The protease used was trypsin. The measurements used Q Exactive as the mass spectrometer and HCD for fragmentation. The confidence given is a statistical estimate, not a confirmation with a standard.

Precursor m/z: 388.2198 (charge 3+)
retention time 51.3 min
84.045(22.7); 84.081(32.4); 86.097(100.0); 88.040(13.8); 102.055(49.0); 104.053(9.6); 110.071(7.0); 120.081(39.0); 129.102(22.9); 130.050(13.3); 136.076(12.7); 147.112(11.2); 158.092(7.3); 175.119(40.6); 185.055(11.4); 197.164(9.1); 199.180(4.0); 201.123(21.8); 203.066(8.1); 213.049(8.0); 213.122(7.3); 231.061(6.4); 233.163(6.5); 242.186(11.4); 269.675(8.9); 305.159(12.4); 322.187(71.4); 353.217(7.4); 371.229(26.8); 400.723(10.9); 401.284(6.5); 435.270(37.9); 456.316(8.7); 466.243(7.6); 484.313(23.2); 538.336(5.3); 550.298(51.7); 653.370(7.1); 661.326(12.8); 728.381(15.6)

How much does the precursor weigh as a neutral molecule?
1161.638 Da, obtained as 3 × (m/z − 1.00728).

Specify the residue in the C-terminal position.
Arginine (R).

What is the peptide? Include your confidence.
#1 KLELEDLFR, probability 99%

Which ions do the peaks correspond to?
y1 175.119; y2 322.187; y3 435.270; y4 550.298; b2 242.186; b3 371.229; b4 484.313; b6 728.381; y1-NH3 158.092; y2-NH3 305.159; y5-H2O 661.326; b3-H2O 353.217; a4 456.316; immonium E-H2O 84.045; immonium K-NH3 84.081; immonium L/I 86.097; immonium D 88.040; immonium E 102.055; immonium F 120.081

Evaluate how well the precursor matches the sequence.
m/z calculated: 388.2204. Resulting error: -1.5 ppm.